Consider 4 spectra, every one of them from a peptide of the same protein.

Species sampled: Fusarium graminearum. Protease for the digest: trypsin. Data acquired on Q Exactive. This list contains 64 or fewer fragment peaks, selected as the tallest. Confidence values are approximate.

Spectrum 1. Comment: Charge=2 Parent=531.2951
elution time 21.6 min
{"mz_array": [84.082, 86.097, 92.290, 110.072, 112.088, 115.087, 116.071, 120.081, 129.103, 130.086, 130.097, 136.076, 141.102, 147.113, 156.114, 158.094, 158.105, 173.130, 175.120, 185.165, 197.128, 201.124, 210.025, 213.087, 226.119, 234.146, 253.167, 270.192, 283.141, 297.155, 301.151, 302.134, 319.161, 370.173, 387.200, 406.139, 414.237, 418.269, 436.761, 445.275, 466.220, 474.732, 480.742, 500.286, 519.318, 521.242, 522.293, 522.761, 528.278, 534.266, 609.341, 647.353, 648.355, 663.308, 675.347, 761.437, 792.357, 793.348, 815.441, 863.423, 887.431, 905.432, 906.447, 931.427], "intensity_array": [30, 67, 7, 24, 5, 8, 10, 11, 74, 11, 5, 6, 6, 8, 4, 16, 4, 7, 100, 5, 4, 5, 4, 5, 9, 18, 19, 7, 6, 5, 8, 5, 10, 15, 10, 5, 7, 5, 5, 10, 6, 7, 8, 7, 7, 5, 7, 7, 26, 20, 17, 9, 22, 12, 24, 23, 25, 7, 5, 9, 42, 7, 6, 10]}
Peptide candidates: {"GDKIETALSK": "99%"}
Ions assigned: immonium K-NH3 (84.082), immonium L/I (86.097), y1-H2O (129.103), y1-NH3 (130.086), y1 (147.113), y2 (234.146), b3-H2O (283.141), b3 (301.151), ETA internal (302.134), b4 (414.237), y4 (418.269), y8-NH3++ (436.761), y8++ (445.275), y5 (519.318), prec-H2O++ (522.293), y6 (648.355), y7 (761.437)

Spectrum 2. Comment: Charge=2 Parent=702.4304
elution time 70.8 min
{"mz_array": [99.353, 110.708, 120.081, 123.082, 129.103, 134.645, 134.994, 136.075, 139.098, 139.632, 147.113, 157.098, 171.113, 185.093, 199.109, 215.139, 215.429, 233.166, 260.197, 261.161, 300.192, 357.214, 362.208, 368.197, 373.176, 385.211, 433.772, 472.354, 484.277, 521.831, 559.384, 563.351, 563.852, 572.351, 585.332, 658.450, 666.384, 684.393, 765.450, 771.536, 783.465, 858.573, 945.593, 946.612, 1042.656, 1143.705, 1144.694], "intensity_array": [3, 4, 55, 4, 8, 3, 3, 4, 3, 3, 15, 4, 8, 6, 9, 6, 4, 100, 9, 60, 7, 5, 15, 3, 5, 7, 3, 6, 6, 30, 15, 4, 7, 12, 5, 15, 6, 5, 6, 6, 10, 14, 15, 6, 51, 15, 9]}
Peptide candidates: {"FITPSSLVSLVIK": "99%"}
Ions assigned: immonium F (120.081), y1-H2O (129.103), y1 (147.113), PS-CO internal (157.098), TP-CO internal (171.113), PS internal (185.093), TP internal (199.109), IT internal (215.139), a2 (233.166), y2 (260.197), b2 (261.161), SLV internal (300.192), b3 (362.208), PSSL internal (385.211), y4 (472.354), PSSLV internal (484.277), y10++ (521.831), y5 (559.384), y11-H2O++ (563.351), y11++ (572.351), y6 (658.450), y7 (771.536), y8 (858.573), y9 (945.593), y10 (1042.656), y11 (1143.705)

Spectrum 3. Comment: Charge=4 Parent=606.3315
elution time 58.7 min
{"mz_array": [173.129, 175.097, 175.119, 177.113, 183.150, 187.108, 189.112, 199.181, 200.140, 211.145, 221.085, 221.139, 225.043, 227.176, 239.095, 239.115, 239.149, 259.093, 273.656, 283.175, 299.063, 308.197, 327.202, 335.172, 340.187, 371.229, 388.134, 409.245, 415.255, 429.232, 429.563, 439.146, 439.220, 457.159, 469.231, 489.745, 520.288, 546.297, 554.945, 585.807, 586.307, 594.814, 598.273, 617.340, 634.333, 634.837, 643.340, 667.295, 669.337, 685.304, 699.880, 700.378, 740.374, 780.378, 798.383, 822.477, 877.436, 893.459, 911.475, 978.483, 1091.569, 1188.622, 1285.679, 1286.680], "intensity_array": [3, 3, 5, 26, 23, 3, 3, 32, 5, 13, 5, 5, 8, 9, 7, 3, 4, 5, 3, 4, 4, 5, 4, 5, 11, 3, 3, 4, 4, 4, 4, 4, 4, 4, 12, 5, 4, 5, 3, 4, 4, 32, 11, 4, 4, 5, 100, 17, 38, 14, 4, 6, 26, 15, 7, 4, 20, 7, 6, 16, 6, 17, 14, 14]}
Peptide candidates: {"LIPIEEESILPPLTHAPYYAR": "99%"}
Ions assigned: y1 (175.119), IP-CO internal (183.150), a2 (199.181), IP internal (211.145), b2 (227.176), TH internal (239.115), EE internal (259.093), LPP internal (308.197), y5++ (335.172), PIE internal (340.187), EEE internal (388.134), PPLT internal (409.245), y11+++ (429.232), y11+++ 13C (429.563), y7++ (439.220), PIEE internal (469.231), y8++ (489.745), PLTHA internal (520.288), y10-H2O++ (585.807), y10-NH3++ (586.307), y10++ (594.814), PIEEE internal (598.273), PPLTHA internal (617.340), y11-H2O++ (634.333), y11-H2O++ 13C (634.837), y11++ (643.340), y5 (669.337), PIEEES internal (685.304), y12++ (699.880), y12++ 13C (700.378), y6 (740.374), y7 (877.436), b8-H2O (893.459), b8 (911.475), y8 (978.483), y9 (1091.569), y10 (1188.622), y11 (1285.679), y11 13C (1286.680)

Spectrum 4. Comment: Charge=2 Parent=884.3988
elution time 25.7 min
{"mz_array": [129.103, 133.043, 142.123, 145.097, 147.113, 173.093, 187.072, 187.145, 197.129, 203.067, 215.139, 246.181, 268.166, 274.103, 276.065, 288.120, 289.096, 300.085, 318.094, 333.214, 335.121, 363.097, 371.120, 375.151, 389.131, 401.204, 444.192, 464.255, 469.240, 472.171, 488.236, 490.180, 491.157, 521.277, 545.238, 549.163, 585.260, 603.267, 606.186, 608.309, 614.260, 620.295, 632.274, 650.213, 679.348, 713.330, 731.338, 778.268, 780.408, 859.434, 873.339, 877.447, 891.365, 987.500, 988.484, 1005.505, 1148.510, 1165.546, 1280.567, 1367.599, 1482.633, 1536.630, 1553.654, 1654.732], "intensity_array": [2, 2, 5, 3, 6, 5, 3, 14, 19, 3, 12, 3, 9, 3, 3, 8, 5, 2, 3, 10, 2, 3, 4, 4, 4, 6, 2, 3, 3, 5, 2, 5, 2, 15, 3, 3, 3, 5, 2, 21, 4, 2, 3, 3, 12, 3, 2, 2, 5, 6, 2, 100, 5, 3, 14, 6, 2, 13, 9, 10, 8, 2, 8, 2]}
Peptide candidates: {"ITADSDC[Carbamidomethyl]QPTASGMSVK": "99%"}
Ions assigned: y1-H2O (129.103), immonium C(cam) (133.043), TA-CO internal (145.097), y1 (147.113), TA internal (173.093), AD internal (187.072), a2 (187.145), b2-H2O (197.129), DS internal (203.067), b2 (215.139), y2 (246.181), b3-H2O (268.166), ADS internal (274.103), DC[Carbamidomethyl] internal (276.065), TAD internal (288.120), C[Carbamidomethyl]Q internal (289.096), DSD-H2O internal (300.085), DSD internal (318.094), y3 (333.214), SDC[Carbamidomethyl] internal (363.097), TADS internal (375.151), ADSD internal (389.131), b4 (401.204), y4 (464.255), b5 (488.236), SDC[Carbamidomethyl]Q internal (491.157), y5 (521.277), PTASGM internal (545.238), b6-H2O (585.260), b6 (603.267), y6 (608.309), y12-NH3++ (632.274), y7 (679.348), y9-H2O (859.434), b8-H2O (873.339), y9 (877.447), y10-H2O (987.500), y10-NH3 (988.484), y10 (1005.505), y11-NH3 (1148.510), y11 (1165.546), y12 (1280.567), y13 (1367.599), y14 (1482.633), y15-NH3 (1536.630), y15 (1553.654)

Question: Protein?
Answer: J domain-containing protein (FUG_LOCUS103836, A0A2H3FM03, Gibberella zeae).

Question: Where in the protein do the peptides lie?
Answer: GDKIETALSK (272-281), ITADSDCQPTASGMSVK (286-302), FITPSSLVSLVIK (465-477), LIPIEEESILPPLTHAPYYAR (524-544).

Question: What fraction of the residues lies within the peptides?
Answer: 61 of 698 residues covered (9%).